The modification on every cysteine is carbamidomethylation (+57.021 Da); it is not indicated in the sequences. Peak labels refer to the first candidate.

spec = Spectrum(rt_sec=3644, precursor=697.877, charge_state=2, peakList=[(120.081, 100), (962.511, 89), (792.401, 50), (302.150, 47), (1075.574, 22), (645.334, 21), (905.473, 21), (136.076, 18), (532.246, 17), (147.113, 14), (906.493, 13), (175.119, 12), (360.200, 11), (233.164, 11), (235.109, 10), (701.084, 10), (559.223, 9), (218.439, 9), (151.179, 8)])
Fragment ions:
175.119 y1 +R
360.200 y3 +AN
532.246 y5 +GD
645.334 y6 +L
792.401 y7 +F
905.473 y8 +L
962.511 y9 +G
1075.574 y10 +I
302.150 b3-H2O
120.081 immonium F
Peptide candidates: {"ATFIGLFLGDANR": "very high"}
PTMs: none
Intensity explained: 79%
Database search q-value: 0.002
Protein: Berberine bridge enzyme-like 21 (OLEA9_A087760, A0A8S0TPM4)
Location: 298-310
Order taken from the database: A1-F3, G9-D10, A11-N12

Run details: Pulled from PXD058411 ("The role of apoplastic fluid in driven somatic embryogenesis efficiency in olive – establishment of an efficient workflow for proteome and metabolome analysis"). Sample origin: Olea europaea subsp. europaea. Conditioned medium centrifuged, filtered (0.45/0.22 µm), lyophilized, TCA/acetone precipitated (or loaded directly), S-Trap trypsin digestion, C18 StageTip cleanup; nanoLC on 50 cm C18, 90 min gradient, Orbitrap Exploris 240 positive DDA top20 HCD. Sample conditions: strain: cultivar Galega vulgar, embryogenic line; material: conditioned culture medium (secretome). Proteins were digested with trypsin. Instrument = Orbitrap Exploris 240.